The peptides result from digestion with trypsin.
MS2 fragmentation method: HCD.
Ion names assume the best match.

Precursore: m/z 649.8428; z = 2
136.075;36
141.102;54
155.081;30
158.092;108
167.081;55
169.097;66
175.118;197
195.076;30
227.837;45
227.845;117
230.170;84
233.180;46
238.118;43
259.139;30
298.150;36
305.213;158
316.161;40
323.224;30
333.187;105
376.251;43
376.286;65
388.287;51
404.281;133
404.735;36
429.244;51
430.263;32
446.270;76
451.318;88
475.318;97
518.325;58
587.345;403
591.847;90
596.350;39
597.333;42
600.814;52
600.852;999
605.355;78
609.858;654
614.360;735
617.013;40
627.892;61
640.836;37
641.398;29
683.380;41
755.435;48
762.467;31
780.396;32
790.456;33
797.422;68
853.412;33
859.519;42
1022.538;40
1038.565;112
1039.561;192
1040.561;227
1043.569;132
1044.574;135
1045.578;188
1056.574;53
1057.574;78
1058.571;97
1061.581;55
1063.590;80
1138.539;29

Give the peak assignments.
[(175.12, "y1"), (333.19, "y3"), (446.27, "y4"), (614.36, "y6"), (404.28, "b1"), (518.33, "b2"), (853.41, "b5"), (158.09, "y1-NH3"), (259.14, "y2-NH3"), (316.16, "y3-NH3"), (429.24, "y4-NH3"), (596.35, "y6-H2O"), (597.33, "y6-NH3"), (683.38, "y7-H3PO4"), (797.42, "y8-H3PO4"), (587.35, "b3-H3PO4"), (755.44, "b5-H3PO4"), (376.29, "a1"), (600.85, "p-H3PO4^2"), (640.84, "p-H2O^2"), (141.10, "PA-CO internal"), (169.10, "PA internal"), (305.21, "whole tag")]

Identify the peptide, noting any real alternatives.
[TMTpro]-VNS[Phospho]PALGTR [very high, 99%]

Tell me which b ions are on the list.
b1, b2 and b5.

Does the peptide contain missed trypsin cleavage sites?
No missed sites.

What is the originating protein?
Zinc finger protein 34 (ZNF34, Q8IZ26), residues 111 to 119.